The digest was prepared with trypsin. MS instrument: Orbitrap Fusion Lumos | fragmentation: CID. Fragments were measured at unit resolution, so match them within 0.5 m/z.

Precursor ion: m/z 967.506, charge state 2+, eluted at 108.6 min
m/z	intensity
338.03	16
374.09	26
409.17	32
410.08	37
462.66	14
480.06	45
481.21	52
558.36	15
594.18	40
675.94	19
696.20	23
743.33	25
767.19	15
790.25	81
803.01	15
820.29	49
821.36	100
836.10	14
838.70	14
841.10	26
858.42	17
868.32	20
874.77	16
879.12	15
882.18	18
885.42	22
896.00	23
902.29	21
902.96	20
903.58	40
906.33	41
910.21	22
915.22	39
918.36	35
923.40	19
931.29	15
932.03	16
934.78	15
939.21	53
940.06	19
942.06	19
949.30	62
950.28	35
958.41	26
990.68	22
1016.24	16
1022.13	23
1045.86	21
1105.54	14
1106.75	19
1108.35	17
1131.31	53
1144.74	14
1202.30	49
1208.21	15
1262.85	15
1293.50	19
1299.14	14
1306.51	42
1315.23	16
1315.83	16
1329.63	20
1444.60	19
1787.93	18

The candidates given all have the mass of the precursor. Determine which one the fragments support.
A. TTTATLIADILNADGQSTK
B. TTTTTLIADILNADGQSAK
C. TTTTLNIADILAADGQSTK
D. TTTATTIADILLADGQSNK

The answer is B. How many b and y ions does each candidate match? 2 for A, 13 for B, 2 for C and 1 for D.

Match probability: 0.99
Fragment matches:
m/z 790.25: y8
m/z 885.42: y9-18
m/z 903.58: y9
m/z 918.36: b9
m/z 958.41: precursor-18^2+
m/z 1016.24: y10
m/z 1131.31: y11
m/z 1144.74: b11
m/z 1202.30: y12
m/z 1315.83: y13
m/z 1329.63: b13
m/z 1444.60: b14
m/z 1787.93: b18